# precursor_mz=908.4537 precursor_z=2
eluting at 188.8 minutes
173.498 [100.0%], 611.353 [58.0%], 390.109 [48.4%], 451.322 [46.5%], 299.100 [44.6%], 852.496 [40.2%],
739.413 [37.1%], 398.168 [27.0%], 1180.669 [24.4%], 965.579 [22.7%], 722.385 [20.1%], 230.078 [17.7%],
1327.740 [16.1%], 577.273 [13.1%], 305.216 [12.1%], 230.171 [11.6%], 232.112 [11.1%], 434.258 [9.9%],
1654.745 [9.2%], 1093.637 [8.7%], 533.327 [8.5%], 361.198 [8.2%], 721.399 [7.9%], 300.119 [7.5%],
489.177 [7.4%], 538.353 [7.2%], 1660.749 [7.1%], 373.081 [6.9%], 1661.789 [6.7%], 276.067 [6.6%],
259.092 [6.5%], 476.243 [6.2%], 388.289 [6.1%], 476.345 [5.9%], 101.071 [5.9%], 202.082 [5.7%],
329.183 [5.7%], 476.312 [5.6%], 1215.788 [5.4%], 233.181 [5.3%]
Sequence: NDC[+57.0215]VFSQLLQC[+57.0215]K[+304.2071]
Reliability: almost certain, 99%
Chemical formula: C71[13C]7H127N19[15N]2O24S2
Matched intensity: 56%
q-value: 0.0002
Annotation:
- y2, 611.353
- b3, 390.109
- y1, 451.322
- y4, 852.496
- y3, 739.413
- y7, 1180.669
- y5, 965.579
- y3-NH3, 722.385
- b2, 230.078
- y8, 1327.740
- whole tag, 305.216
- y6, 1093.637
- y3-H2O, 721.399
- b4, 489.177
- b3-NH3, 373.081
- internal DC[+57.0215], 276.067
- immonium Q, 101.071
- a2, 202.082
- internal SQL, 329.183

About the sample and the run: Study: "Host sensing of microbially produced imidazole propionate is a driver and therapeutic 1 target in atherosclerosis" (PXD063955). Species of origin: Mus musculus. Protease: trypsin. Which instrument and fragmentation? Orbitrap Fusion and HCD.